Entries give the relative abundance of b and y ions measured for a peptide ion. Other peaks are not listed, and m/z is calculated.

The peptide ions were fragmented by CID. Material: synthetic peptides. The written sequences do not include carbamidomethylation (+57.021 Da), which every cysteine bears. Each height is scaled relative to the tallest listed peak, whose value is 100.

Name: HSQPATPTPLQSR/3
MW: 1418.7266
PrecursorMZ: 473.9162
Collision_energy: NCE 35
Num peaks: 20
225.10 9 b2
261.13 17 b5^2
262.15 3 y2
300.68 54 y5^2
311.65 57 b6^2
351.20 23 y6^2
353.16 9 b3
399.73 100 y7^2
410.70 20 b8^2
450.21 20 b4
459.23 9 b9^2
503.29 6 y4
521.25 23 b5
600.35 46 y5
622.29 63 b6
623.31 23 b12^2
701.39 11 y6
798.45 26 y7
820.39 9 b8
899.49 3 y8

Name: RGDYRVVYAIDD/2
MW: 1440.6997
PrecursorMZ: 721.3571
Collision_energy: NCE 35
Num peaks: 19
329.16 31 b3
362.16 2 y3
374.20 2 b6^2
423.73 5 b7^2
492.22 2 b4
505.26 10 b8^2
540.78 18 b9^2
596.26 3 y5
597.32 21 b10^2
614.80 3 y10^2
643.31 3 y11^2
648.32 6 b5
654.84 100 b11^2
695.32 3 y6
846.46 3 b7
950.49 5 y8
1113.56 44 y9
1228.58 1 y10
1285.61 8 y11

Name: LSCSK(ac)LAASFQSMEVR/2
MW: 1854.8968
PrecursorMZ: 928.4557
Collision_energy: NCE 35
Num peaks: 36
274.19 3 y2
403.23 12 y3
448.19 2 b4
480.74 2 b9^2
492.23 1 y8^2
527.75 2 y9^2
534.27 9 y4
554.28 5 b10^2
563.27 2 y10^2
618.29 15 b5
621.30 38 y5
661.82 4 b12^2
727.34 3 b13^2
731.38 16 b6
748.38 9 y13^2
749.36 36 y6
791.87 6 b14^2
802.41 21 b7
828.40 16 y14^2
841.40 4 b15^2
871.91 10 y15^2
873.45 31 b8
896.43 90 y7
960.48 12 b9
983.46 100 y8
1054.50 86 y9
1107.55 14 b10
1125.54 95 y10
1235.61 21 b11
1238.62 48 y11
1322.64 7 b12
1408.73 7 y12
1453.68 12 b13
1495.76 8 y13
1582.72 6 b14
1681.79 12 b15

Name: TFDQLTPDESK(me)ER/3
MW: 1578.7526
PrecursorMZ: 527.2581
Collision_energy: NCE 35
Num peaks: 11
249.12 9 b2
364.15 3 b3
437.72 8 y7^2
488.24 17 y8^2
492.21 2 b4
544.78 8 y9^2
605.29 2 b5
608.81 10 y10^2
666.33 100 y11^2
739.86 3 y12^2
874.43 1 y7

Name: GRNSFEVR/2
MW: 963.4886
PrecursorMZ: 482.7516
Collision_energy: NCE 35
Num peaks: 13
175.12 13 y1
214.13 4 b2
274.19 100 y2
328.17 2 b3
403.23 3 y3
415.20 2 b4
454.24 3 y7^2
550.30 3 y4
562.27 5 b5
637.33 5 y5
691.32 98 b6
751.37 10 y6
790.38 12 b7

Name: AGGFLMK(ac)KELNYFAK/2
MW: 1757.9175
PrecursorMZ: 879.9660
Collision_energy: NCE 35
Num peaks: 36
333.16 9 b4
365.22 29 y3
374.20 4 b7^2
438.24 6 b8^2
442.73 2 y7^2
446.24 25 b5
502.77 6 b9^2
506.78 6 y8^2
528.28 35 y4
559.31 13 b10^2
577.28 27 b6
591.83 8 y9^2
616.33 17 b11^2
642.32 40 y5
657.35 29 y10^2
697.86 33 b12^2
713.89 55 y11^2
747.39 50 b7
755.41 45 y6
771.39 22 b13^2
787.43 30 y12^2
806.91 17 b14^2
815.94 55 y13^2
844.45 38 y14^2
884.45 10 y7
1004.52 31 b9
1012.55 100 y8
1117.61 41 b10
1182.65 76 y9
1231.65 34 b11
1313.69 61 y10
1394.71 27 b12
1426.78 12 y11
1541.78 21 b13
1612.82 24 b14
1630.87 20 y13

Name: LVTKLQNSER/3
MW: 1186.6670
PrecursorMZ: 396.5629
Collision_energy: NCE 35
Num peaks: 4
213.16 10 b2
437.74 1 y7^2
488.26 100 y8^2
537.80 9 y9^2

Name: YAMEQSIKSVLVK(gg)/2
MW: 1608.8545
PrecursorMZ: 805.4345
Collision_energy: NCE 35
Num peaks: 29
261.16 58 y1
360.22 37 y2
366.15 1 b3
394.26 2 y6^2
473.31 21 y3
494.31 1 y8^2
495.19 4 b4
519.75 1 b9^2
558.34 2 y9^2
569.28 31 b10^2
572.38 4 y4
623.25 9 b5
625.83 3 b11^2
659.41 11 y5
675.36 4 b12^2
688.38 13 y11^2
710.28 6 b6
723.90 3 y12^2
787.50 76 y6
823.37 11 b7
900.59 10 y7
951.46 5 b8
987.62 15 y8
1038.49 3 b9
1115.68 13 y9
1137.56 22 b10
1244.72 2 y10
1250.64 46 b11
1349.71 100 b12

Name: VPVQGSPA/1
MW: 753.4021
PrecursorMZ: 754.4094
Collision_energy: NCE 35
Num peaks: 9
274.14 1 y3
296.20 3 b3
424.26 23 b4
459.22 15 y5
481.28 13 b5
558.29 5 y6
568.31 100 b6
655.34 17 y7
665.36 4 b7